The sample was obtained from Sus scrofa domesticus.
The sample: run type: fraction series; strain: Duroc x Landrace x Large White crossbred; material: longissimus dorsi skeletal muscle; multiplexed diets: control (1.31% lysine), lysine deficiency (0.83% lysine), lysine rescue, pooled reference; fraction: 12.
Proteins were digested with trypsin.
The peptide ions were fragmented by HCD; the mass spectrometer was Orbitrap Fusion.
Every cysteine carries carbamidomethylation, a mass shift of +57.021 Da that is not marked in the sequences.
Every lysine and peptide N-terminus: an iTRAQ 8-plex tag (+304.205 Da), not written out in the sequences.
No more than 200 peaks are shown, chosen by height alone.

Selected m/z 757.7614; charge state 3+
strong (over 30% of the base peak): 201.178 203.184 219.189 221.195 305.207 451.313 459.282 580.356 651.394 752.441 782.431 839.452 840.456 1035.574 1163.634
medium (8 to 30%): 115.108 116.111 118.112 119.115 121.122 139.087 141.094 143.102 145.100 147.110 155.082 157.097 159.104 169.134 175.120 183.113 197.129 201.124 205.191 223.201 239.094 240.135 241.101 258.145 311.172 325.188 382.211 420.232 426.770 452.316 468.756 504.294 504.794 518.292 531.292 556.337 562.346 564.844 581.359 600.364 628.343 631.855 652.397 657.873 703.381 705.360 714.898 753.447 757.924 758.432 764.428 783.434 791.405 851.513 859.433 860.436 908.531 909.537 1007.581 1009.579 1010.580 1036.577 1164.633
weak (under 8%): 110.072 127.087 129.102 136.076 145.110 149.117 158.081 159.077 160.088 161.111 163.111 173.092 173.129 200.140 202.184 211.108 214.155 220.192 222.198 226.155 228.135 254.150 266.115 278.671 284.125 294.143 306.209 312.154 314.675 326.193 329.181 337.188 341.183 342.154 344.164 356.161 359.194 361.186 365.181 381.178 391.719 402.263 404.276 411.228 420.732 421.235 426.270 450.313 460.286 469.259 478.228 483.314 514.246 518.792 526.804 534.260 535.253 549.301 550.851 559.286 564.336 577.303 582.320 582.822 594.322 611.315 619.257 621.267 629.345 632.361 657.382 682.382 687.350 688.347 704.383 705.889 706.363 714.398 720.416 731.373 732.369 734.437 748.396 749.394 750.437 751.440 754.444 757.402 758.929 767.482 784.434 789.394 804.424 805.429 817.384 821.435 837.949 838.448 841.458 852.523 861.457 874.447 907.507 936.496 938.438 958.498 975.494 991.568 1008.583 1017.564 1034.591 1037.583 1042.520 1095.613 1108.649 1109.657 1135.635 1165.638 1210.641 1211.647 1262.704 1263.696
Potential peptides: {"PGPPEGPVQVTGVTAEK": 0.99}
Modifications: only the fixed ones
Elemental formula: C87[13C]14H167N25[15N]2O31
Matched intensity: 48%
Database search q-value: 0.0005
Precursor neutral mass: 2270.262 Da
Order not shown by the fragments: P4-E5
Annotation: 451.313: y1 | 580.356: y2 | 651.394: y3 | 752.441: y4 | 851.513: y5 | 908.531: y6 | 1009.579: y7 | 1108.649: y8 | 402.263: b1 | 459.282: b2 | 556.337: b3 | 782.431: b5 | 839.452: b6 | 936.496: b7 | 1035.574: b8 | 1163.634: b9 | 1262.704: b10 | 562.346: y2-H2O | 734.437: y4-H2O | 991.568: y7-H2O | 764.428: b5-H2O | 821.435: b6-H2O | 1017.564: b8-H2O | 1007.581: a8 | 1135.635: a9 | 240.135: int(VTG-H2O) | 254.150: int(GPV) | 258.145: int(VTG) | 311.172: int(QVT-H2O) | 325.188: int(PVQ) | 329.181: int(QVT) | 478.228: int(PPEGP) | 582.320: int(PVQVTG) | 115.108: tag reporter | 116.111: tag reporter | 118.112: tag reporter | 119.115: tag reporter | 121.122: tag reporter | 326.193: int(PVQ) isotope | 452.316: y1 isotope | 460.286: b2 isotope | 581.359: y2 isotope | 652.397: y3 isotope | 753.447: y4 isotope | 754.444: y4 2nd isotope | 783.434: b5 isotope | 784.434: b5 2nd isotope | 840.456: b6 isotope | 841.458: b6 2nd isotope | 852.523: y5 isotope | 909.537: y6 isotope | 1008.583: a8 isotope | 1010.580: y7 isotope | 1036.577: b8 isotope | 1037.583: b8 2nd isotope | 1109.657: y8 isotope | 1164.633: b9 isotope | 1165.638: b9 2nd isotope | 1263.696: b10 isotope